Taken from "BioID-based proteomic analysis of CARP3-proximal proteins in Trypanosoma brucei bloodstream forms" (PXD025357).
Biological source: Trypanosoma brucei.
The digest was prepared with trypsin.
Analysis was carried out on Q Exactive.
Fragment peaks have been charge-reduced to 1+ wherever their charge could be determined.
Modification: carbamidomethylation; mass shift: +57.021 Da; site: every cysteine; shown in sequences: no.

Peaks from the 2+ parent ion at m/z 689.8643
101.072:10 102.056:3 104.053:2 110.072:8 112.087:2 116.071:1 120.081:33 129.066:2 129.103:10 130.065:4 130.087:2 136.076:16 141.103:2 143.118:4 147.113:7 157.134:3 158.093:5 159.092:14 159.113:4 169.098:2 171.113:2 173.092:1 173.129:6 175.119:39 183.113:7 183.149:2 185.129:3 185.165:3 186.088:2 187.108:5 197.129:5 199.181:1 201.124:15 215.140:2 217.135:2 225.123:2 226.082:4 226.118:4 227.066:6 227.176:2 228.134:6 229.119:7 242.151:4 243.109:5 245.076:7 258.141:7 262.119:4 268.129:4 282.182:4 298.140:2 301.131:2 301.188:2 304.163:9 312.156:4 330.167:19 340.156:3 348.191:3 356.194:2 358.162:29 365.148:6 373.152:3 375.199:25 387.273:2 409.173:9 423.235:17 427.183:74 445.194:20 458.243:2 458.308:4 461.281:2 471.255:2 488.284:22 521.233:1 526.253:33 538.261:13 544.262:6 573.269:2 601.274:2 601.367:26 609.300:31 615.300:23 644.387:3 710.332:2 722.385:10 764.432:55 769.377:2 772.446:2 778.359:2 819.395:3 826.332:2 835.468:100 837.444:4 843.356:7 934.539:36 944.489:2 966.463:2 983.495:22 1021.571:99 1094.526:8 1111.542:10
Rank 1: [+27.9949]-TDISVAYLLAER
ID confidence: fairly high
Modified residues: formylation on the N-terminus | Precursor error: +0.0 ppm | Cleavages seen: 10 of 11 | Source protein: Sodium stibogluconate resistance protein (Tb07.27E10.660, Q57ZF5) | Position in protein: 130-141
Marked peaks: 102.056 (a(1)), 112.087 (imm(R-NH3)), 136.076 (imm(Y)), 143.118 (internal VA-CO), 157.134 (internal LA-CO), 158.093 (y(1)-NH3), 159.113 (internal SV-CO), 169.098 (internal SV-H2O), 171.113 (internal VA), 173.129 (internal IS-CO), 175.119 (y(1)), 183.113 (internal IS-H2O), 185.129 (internal LA), 187.108 (internal SV), 199.181 (internal LL-CO), 201.124 (internal IS), 227.066 (b(2)-H2O), 227.176 (internal LL), 229.119 (internal DI), 245.076 (b(2)), 304.163 (y(2)), 330.167 (a(3)), 348.191 (internal AYL), 358.162 (b(3)), 375.199 (y(3)), 427.183 (b(4)-H2O), 445.194 (b(4)), 461.281 (internal AYLL), 471.255 (y(4)-NH3), 488.284 (y(4)), 526.253 (b(5)-H2O), 544.262 (b(5)), 601.367 (y(5)), 615.300 (b(6)), 764.432 (y(6)), 778.359 (b(7)), 835.468 (y(7)), 934.539 (y(8)), 1021.571 (y(9))